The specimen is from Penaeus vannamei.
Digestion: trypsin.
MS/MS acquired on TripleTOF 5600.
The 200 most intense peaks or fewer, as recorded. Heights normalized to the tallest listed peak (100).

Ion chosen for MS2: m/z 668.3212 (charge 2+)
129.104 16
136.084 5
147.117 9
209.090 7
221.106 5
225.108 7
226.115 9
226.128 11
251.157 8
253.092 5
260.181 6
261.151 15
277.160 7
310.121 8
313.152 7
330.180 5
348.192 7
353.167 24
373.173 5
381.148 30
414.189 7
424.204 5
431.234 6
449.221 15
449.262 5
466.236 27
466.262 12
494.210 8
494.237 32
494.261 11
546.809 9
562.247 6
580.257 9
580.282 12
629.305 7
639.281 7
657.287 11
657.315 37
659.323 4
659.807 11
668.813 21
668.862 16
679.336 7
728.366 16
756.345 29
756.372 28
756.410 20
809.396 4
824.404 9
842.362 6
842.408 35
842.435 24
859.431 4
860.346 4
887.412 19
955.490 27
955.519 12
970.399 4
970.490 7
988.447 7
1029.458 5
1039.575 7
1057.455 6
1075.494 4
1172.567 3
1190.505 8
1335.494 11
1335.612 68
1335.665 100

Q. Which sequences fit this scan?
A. AGDHLYVMTSNK (0.99)

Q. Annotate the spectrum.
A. 129.104 -> y1-H2O, 261.151 -> y2, 330.180 -> y3-H2O, 348.192 -> y3, 381.148 -> b4, 494.237 -> b5, 580.282 -> y5, 629.305 -> a6, 639.281 -> b6-H2O, 657.287 -> b6, 659.323 -> p-H2O++, 659.807 -> p-NH3++, 679.336 -> y6, 756.372 -> b7, 824.404 -> y7-H2O, 842.408 -> y7, 887.412 -> b8, 955.490 -> y8, 988.447 -> b9, 1075.494 -> b10

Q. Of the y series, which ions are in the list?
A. y2, y3, y5, y6, y7 and y8.

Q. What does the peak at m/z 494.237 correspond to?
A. The signal at m/z 494.237 is annotated b5: the first 5 residues (AGDHL), charge 1+.

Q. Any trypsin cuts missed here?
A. It has none.